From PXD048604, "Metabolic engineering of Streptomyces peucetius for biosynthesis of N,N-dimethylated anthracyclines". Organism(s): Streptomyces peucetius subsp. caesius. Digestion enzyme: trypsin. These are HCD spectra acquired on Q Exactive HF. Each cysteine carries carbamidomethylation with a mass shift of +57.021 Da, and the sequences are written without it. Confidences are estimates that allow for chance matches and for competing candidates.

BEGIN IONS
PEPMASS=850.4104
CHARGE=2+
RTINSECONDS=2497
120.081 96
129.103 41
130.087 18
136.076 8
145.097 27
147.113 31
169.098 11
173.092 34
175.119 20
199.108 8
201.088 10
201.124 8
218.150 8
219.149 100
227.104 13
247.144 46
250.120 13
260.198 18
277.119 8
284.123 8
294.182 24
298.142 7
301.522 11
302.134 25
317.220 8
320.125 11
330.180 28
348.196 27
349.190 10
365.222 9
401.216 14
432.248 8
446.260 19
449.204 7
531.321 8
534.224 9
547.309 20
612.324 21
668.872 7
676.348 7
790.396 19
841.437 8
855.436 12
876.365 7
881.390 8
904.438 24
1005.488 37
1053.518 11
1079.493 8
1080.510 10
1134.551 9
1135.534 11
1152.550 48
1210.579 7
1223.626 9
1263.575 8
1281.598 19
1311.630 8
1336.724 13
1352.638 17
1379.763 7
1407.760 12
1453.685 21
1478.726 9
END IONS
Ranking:
1. FVTAEFTNNETGEIK (0.99)
Modified residues: none; Theoretical neutral mass: 1698.8101 Da; Precursor error: -2.3 ppm; Bonds covered: 12 of 14; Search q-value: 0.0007; Species: Streptomyces peucetius; Observed mass: 1698.806 Da; Termini: one end was not made by the enzyme
Fragment matches: 219.15 = a(2); 120.08 = F immonium; 1152.55 = y(10); 247.14 = b(2); 129.10 = y(1)-H2O; 1005.49 = y(9); 173.09 = internal-TA; 147.11 = y(1); 330.18 = b(3)-H2O; 145.10 = internal-TA-CO; 348.20 = b(3); 302.13 = internal-TAE; 904.44 = y(8); 1453.69 = y(13); 547.31 = y(5); 1281.60 = y(11); 790.40 = y(7); 446.26 = y(4); 130.09 = y(1)-NH3; 260.20 = y(2); 1352.64 = y(12); 401.22 = b(4)-H2O; 1135.53 = y(10)-NH3; 201.09 = internal-AE; 1134.55 = y(10)-H2O; 284.12 = internal-TAE-H2O; 277.12 = internal-EF; 201.12 = internal-VT; 449.20 = internal-TAEF; 676.35 = y(6)